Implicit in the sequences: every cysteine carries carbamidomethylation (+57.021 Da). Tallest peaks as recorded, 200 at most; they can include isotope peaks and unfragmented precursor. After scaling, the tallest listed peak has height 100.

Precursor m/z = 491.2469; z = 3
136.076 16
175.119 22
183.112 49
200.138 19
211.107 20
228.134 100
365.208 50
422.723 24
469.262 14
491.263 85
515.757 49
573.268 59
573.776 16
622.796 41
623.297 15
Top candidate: INVDADDQGRGVGR (fairly confident, 90%)
PTMs: none
Elemental formula: C58H98N22O23
Bonds covered: 6 of 13
Neutral mass: 1470.719 Da
Ion assignments:
175.12	y1+
200.14	a2+
211.11	b2-NH3+
228.13	b2+
365.21	y7++
422.72	y8++
515.76	y10++
573.27	y11++
622.80	y12++
623.30	y12++ 13C

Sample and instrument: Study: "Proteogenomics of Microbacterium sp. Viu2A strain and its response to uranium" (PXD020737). Origin (species): Microbacterium sp. The sample: strain: Viu2A. Proteolytic enzyme: trypsin. Acquisition was done on Q Exactive HF.